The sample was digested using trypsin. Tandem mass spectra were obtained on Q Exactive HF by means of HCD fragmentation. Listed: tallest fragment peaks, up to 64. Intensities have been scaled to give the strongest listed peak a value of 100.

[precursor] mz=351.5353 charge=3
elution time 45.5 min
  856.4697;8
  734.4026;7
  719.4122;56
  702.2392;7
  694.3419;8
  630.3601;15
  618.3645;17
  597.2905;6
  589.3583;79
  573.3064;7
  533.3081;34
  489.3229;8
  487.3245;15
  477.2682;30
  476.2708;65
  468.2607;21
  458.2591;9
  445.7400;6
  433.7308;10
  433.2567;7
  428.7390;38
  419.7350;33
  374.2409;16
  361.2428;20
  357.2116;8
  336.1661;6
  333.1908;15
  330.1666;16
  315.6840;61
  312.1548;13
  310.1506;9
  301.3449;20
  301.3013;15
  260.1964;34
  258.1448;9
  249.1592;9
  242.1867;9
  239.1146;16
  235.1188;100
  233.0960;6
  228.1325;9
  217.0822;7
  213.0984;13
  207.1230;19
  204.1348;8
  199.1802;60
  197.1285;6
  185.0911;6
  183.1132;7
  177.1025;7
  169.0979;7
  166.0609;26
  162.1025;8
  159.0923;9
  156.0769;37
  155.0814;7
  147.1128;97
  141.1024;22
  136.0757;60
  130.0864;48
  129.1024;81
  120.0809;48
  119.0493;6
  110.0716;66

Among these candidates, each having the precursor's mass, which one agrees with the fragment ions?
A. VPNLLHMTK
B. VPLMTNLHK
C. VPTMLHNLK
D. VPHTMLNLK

Option D.

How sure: secure, 99%
Peak identities: 110.07 is imm. H, 129.10 is y1-18, 130.09 is y1-17, 147.11 is y1, 197.13 is b2, 242.19 is y2-18, 260.20 is y2, 336.17 is int. PHT, 357.21 is y3-17, 374.24 is y3, 419.74 is y7-18^2, 428.74 is y7^2, 468.26 is y8-18^2, 477.27 is y8^2, 487.32 is y4, 618.36 is y5, 719.41 is y6, 856.47 is y7